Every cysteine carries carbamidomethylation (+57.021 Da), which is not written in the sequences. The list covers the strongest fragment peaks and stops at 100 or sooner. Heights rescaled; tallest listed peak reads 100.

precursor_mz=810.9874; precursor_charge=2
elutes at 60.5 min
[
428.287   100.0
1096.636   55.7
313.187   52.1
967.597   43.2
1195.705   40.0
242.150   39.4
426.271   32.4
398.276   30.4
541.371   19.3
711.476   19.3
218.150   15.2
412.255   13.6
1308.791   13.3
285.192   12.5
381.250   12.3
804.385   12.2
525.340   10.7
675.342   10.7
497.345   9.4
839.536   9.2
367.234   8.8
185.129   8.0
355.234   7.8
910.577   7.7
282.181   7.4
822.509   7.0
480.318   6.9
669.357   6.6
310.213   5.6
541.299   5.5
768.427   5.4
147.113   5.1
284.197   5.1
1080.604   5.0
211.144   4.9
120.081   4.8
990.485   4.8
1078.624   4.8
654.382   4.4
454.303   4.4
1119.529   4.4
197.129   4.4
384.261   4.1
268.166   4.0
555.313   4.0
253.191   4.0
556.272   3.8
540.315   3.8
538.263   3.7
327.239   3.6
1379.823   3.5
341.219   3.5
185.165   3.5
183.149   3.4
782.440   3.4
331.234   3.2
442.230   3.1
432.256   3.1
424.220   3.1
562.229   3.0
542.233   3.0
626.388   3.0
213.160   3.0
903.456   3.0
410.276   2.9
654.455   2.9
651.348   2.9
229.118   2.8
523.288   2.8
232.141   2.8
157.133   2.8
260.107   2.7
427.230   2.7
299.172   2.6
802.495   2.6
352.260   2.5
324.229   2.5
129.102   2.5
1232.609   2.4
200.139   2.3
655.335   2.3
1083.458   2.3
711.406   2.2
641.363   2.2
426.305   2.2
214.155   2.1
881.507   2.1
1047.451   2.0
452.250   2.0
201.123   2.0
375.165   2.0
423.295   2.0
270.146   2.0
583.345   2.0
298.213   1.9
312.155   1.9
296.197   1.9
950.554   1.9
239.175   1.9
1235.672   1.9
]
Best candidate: AGLALVEGAQGLLPLAK 99%
Theoretical neutral mass: 1619.9610 Da | Precursor error: -0.5 ppm | Intensity explained: 77% | Bond coverage: 14 of 16 | Protein match: Uracil phosphoribosyltransferase (upp, P72753) | Position in protein: 85-101 | Species: Synechocystis sp. | Neutral mass: 1619.960 Da | Order taken from the database: A1-L3
Labelled peaks:
129.102: y1-H2O
147.113: y1
157.133: int. LA-CO
183.149: int. LP-CO
185.129: int. LA
185.165: int. LV-CO
200.139: y2-H2O
201.123: y2-NH3
211.144: int. LP
213.160: int. LV
214.155: a3
218.150: y2
229.118: int. VE
242.150: b3
282.181: int. PLA
284.197: int. ALV
285.192: a4
298.213: int. LAL
299.172: int. QGL
313.187: b4
324.229: int. LLP
331.234: y3
355.234: int. GLAL
381.250: int. GLLP
398.276: a5
410.276: y4-H2O
412.255: int. QGLL
426.271: b5
428.287: y4
497.345: a6
525.340: b6
541.371: y5
626.388: a7
654.382: b7
654.455: y6
711.406: b8
711.476: y7
782.440: b9
822.509: y8-NH3
839.536: y8
910.577: y9
967.597: y10
1078.624: y11-H2O
1080.604: b12
1096.636: y11
1195.705: y12
1308.791: y13
1379.823: y14

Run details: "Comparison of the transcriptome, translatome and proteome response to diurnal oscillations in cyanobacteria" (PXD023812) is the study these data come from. The sample under study is from Synechocystis sp. PCC 6803 substr. GT-I. Experimental condition: strain: PCC 6803 substrain GT-I; material: cells; medium: BG-11; setting: turbidostat photobioreactor, artificial day-night light regime, 7% CO2. The sample was digested using trypsin. Mass spectrometer Q Exactive HF, fragmentation HCD.